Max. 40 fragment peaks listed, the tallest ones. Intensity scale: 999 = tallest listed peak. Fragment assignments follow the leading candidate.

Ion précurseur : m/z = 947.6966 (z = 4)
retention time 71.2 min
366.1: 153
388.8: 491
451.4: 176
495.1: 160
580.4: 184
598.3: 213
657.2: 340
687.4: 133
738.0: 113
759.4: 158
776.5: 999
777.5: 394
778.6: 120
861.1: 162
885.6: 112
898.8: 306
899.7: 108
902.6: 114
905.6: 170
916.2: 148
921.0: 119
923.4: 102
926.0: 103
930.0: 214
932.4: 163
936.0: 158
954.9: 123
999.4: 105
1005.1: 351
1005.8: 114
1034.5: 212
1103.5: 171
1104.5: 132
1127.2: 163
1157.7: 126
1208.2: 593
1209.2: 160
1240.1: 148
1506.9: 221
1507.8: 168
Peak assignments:
451.4  y1
580.4  y2
776.5  y4
388.8  y4^2+
905.6  y5
687.4  y9^2+
738.0  y10^2+
1005.8  y14^2+
1127.2  y17^2+
1103.5  b8
954.9  b16^2+
1157.7  b19^2+
1208.2  b20^2+
1506.9  b25^2+
759.4  y4-17
777.5  y4 isotope
1104.5  b8 isotope
Candidate: [+304.2071]-AESPDEGITTTEGEGEC[+45.9877]EQTPEELEPVEK[+304.2071]
P(correct): 0.90
Modified residues: a TMTpro tag on the N-terminus, methylthio (MMTS) blocking on C17 and a TMTpro tag on K29 | Calculated monoisotopic mass: 3786.7473 Da | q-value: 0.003 | From protein: Microtubule-associated protein 1B (MAP1B, P46821) | Position in protein: 889-917 | Neutral mass: 3786.757 Da | Cleavage: one end was not made by the enzyme

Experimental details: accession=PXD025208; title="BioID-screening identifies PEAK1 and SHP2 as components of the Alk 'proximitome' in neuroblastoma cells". The sample under study is from Homo sapiens. Enzyme used for proteolysis: trypsin. The mass spectrometer used was Orbitrap Fusion Lumos, with CID as the fragmentation method. Fragments were measured at unit resolution, so match them within 0.5 m/z.